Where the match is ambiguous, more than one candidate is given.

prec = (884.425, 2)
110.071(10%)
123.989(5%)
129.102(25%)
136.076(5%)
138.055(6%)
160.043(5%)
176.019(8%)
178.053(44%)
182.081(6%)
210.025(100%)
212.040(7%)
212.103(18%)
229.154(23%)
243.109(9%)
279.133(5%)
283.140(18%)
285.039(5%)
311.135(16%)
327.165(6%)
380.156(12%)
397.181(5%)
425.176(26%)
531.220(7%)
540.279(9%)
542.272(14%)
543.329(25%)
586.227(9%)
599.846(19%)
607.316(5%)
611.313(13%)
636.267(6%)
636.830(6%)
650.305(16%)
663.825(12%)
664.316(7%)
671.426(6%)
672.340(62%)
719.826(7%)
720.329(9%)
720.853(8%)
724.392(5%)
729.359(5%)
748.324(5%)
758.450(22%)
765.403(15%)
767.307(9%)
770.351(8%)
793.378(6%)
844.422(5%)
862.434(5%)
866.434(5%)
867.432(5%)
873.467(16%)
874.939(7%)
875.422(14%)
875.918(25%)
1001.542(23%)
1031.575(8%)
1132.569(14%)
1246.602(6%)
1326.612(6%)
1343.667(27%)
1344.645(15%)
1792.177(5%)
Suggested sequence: [Gln->pyro-Glu]-QAGANPNMQDSKGRTPL
Est. probability: 99%
Mods: cyclisation to pyroglutamate on the N-terminus; Formula: C72H118N24O26S; Backbone bonds with an ion: 12 of 16; Source protein: Rabankyrin-5 (ANKFY1, Q9P2R3); Residues: 355-371; Organism: Homo sapiens; Stretches of unproven order: Q1-A2, G3-A4, G13-R14, P16-L17
What each peak is: [(672.340, "y12++"), (1343.667, "y12"), (425.176, "b5"), (875.918, "parent-NH3++"), (543.329, "y5"), (1001.542, "y9"), (229.154, "y2"), (758.450, "y7"), (212.103, "a3"), (283.140, "a4"), (311.135, "b4"), (873.467, "y8"), (875.422, "parent-H2O++"), (1132.569, "y10"), (663.825, "y12-NH3++"), (243.109, "GAN internal"), (767.307, "b8"), (586.227, "PNMQD internal"), (720.329, "b14++ M+1"), (720.853, "y13-NH3++"), (770.351, "b15++"), (719.826, "b14++"), (1246.602, "y11"), (671.426, "y6"), (793.378, "y15++"), (636.267, "b7"), (729.359, "y13++"), (397.181, "a5")]

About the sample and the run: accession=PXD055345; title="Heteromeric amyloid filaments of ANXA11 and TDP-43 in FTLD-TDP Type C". The biological source of the sample is Homo sapiens. The peptides result from digestion with chymotrypsin. The mass spectrometer used was Q Exactive Plus, with HCD as the fragmentation method.